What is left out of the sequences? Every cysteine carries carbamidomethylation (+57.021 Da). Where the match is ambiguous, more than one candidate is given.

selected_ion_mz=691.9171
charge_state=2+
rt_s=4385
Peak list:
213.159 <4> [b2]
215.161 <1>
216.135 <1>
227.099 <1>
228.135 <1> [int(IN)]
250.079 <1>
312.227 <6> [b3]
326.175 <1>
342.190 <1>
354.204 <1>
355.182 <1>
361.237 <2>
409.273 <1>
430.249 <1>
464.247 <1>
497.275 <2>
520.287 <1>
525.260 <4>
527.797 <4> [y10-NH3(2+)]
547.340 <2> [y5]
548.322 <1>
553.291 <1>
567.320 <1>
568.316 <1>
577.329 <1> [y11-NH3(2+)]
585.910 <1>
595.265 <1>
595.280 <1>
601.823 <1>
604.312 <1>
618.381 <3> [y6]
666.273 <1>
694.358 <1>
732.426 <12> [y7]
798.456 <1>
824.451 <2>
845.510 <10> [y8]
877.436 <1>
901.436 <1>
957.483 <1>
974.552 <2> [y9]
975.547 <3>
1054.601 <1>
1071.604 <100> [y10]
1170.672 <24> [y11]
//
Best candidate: LVVPEINASVLTK (confidence 99%)
Calculated monoisotopic mass: 1381.8181 Da
Intensity explained: 79%
Bond coverage: 7 of 12
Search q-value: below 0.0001
From protein: Aspartate-semialdehyde dehydrogenase (asd, A0A1J7BVL8)
Location: 104-116
Protein's organism: Flavobacterium johnsoniae
Observed mass: 1381.820 Da
Order taken from the database: L1-V2, S9-K13

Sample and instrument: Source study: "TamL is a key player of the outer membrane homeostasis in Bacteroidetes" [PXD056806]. The sample was taken from Flavobacterium johnsoniae. Sample details: medium: CYE medium. Proteins were digested with trypsin. The instrument was timsTOF Pro.